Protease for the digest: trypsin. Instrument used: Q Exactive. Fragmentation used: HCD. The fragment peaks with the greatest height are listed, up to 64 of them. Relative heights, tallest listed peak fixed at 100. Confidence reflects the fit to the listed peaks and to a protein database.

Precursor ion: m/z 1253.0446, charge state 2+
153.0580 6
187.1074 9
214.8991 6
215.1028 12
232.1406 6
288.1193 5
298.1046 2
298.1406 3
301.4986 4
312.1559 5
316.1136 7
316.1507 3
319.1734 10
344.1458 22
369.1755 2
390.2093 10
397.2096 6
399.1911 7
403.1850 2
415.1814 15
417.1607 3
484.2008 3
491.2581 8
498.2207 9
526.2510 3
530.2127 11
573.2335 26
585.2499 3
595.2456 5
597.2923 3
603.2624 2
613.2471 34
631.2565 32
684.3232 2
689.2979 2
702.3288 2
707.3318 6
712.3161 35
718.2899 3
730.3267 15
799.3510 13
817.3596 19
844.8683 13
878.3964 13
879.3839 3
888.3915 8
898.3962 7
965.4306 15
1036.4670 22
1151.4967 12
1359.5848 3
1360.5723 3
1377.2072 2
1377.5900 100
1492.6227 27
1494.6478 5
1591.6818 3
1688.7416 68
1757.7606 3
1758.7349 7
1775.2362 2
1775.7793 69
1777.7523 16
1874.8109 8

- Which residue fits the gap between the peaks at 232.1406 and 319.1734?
  The difference is 87.0328, which corresponds to serine (S), residue mass 87.0320.

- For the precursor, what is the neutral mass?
  From (m/z − 1.00728) × 2 we get 2504.075 Da.

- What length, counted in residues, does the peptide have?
  Peptide length = 25 residues.

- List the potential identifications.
    DVEADTVSPVDPEDASGNSETASGR | 99%

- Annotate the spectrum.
  a2+: 187.1074
b2+: 215.1028
y2+: 232.1406
internal ADT: 288.1193
internal EAD-H2O: 298.1046
internal PVD: 312.1559
internal EAD: 316.1136
a3+: 316.1507
y3+: 319.1734
b3+: 344.1458
y4+: 390.2093
internal SPVD: 399.1911
internal DTVS: 403.1850
b4+: 415.1814
internal EADT: 417.1607
y5+: 491.2581
b5+: 530.2127
a6+: 603.2624
b6-H2O+: 613.2471
b6+: 631.2565
y14++: 689.2979
a7+: 702.3288
y7+: 707.3318
b7-H2O+: 712.3161
b7+: 730.3267
b8-H2O+: 799.3510
b8+: 817.3596
y17++: 844.8683
y9+: 878.3964
y18-H2O++: 879.3839
y18++: 888.3915
y10+: 965.4306
y11+: 1036.4670
y12+: 1151.4967
y14-H2O+: 1359.5848
y14-NH3+: 1360.5723
y14+: 1377.5900
y15+: 1492.6227
y16+: 1591.6818
y17+: 1688.7416
y18-H2O+: 1757.7606
y18-NH3+: 1758.7349
y18+: 1775.7793

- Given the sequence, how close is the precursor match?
  Theory gives m/z 1253.0466; the error is then -1.6 ppm.

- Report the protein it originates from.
  Phosphatidylinositol transfer protein membrane associated 2 (PITPNM2, A0A8V1A0J4, Gallus gallus), residues 281 to 305.

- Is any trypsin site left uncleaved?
  It has none.

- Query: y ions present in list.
  y2, y3, y4, y5, y7, y9, y10, y11, y12, y14, y15, y16, y17 and y18.